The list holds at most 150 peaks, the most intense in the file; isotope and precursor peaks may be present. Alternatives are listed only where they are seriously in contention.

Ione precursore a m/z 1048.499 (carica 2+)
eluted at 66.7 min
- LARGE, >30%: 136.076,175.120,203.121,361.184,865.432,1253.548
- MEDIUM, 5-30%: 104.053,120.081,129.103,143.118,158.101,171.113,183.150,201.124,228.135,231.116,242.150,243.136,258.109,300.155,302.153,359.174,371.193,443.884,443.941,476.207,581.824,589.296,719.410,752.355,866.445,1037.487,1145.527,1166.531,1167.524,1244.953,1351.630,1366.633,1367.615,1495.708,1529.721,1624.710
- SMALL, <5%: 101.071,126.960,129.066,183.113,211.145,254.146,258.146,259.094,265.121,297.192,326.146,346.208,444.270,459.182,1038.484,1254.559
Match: MVAGLEEISEGDLYIDGER
Estimated confidence: confident, 99%
PTMs: none | Monoisotopic mass: 2094.9780 Da | Intensity explained: 74% | Cleavages seen: 15 of 18 | Order taken from the database: M1-V2, G11-D12, G17-E18
Annotation:
m/z 101.07: internal AG-CO
m/z 104.05: immonium M
m/z 129.07: internal AG
m/z 136.08: immonium Y
m/z 143.12: internal VA-CO
m/z 171.11: internal VA
m/z 175.12: y1
m/z 183.11: internal IS-H2O
m/z 201.12: internal IS
m/z 203.12: a2
m/z 228.14: internal VAG
m/z 231.12: b2
m/z 242.15: internal AGL
m/z 243.14: internal LE
m/z 259.09: internal EE
m/z 300.16: internal GLE
m/z 302.15: b3
m/z 359.17: b4
m/z 361.18: y3
m/z 371.19: internal AGLE
m/z 459.18: y4-NH3
m/z 476.21: y4
m/z 589.30: y5
m/z 752.36: y6
m/z 865.43: y7
m/z 1037.49: y9
m/z 1038.48: y9 13C
m/z 1166.53: y10
m/z 1253.55: y11
m/z 1254.56: y11 13C
m/z 1366.63: y12
m/z 1495.71: y13
m/z 1624.71: y14

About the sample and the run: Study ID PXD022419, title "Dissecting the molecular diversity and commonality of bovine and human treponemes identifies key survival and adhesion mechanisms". Sample details: material: cell pellet. Enzyme used for proteolysis: trypsin. Acquired on Q Exactive.